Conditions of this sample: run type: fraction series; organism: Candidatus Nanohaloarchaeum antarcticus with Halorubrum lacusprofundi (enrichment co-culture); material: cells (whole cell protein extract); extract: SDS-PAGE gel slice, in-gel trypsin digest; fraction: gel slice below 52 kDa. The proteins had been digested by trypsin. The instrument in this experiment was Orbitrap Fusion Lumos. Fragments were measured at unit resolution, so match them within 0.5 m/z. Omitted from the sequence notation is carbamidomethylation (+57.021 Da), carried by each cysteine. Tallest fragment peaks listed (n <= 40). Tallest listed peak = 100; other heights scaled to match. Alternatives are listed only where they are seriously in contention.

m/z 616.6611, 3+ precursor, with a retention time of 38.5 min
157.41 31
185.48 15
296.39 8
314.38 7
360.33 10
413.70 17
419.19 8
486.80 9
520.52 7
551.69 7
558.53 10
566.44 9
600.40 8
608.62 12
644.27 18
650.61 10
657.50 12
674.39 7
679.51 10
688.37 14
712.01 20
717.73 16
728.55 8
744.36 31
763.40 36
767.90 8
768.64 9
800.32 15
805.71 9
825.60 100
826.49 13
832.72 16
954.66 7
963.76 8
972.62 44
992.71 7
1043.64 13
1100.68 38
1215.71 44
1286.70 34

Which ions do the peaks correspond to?
520.52 = y4, 657.50 = y5 +H, 728.55 = y6 +A, 825.60 = y7 +P, 972.62 = y8 +F, 486.80 = y8++, 1043.64 = y9 +A, 1100.68 = y10 +G, 1215.71 = y11 +D, 608.62 = y11++, 1286.70 = y12 +A, 644.27 = y12++, 717.73 = y13++ +F, 767.90 = y14++ +T, 832.72 = y15++ +E, 314.38 = b3 +AIE, 551.69 = b11-H2O++, 826.49 = y7 isotope

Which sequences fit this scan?
AIETFADGAFPAHLFLK
Match confidence: almost certain
Not ruled out: none close